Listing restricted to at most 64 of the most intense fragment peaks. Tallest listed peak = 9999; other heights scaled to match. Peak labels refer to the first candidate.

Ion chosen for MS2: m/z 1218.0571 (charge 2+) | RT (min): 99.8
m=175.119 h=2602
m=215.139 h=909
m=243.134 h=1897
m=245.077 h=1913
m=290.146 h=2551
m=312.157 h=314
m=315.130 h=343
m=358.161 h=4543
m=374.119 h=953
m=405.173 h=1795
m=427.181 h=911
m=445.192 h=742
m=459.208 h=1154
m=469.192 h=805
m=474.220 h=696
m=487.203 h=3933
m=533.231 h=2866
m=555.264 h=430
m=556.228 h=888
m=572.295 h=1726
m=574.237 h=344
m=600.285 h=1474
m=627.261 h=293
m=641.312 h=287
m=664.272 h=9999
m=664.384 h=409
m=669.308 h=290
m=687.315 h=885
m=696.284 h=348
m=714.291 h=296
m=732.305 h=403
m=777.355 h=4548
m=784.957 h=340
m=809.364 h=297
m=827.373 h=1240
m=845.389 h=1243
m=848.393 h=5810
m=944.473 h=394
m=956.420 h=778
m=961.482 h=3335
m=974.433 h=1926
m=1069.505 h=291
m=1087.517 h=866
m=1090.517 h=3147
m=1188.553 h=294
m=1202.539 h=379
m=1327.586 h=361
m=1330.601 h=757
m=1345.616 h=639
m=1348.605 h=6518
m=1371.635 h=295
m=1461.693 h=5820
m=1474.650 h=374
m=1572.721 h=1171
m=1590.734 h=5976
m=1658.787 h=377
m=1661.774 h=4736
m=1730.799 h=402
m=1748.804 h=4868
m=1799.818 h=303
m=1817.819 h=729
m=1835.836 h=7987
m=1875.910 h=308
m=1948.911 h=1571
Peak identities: nothing assigned
Match: none found
Precursor neutral mass: 2434.100 Da

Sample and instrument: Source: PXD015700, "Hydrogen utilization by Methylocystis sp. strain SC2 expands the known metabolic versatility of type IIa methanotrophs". Source species: Methylocystis hydrogenophila. Sample conditions: strain: SC2; material: cells. Digestion protease: trypsin. Source instrument: Q Exactive.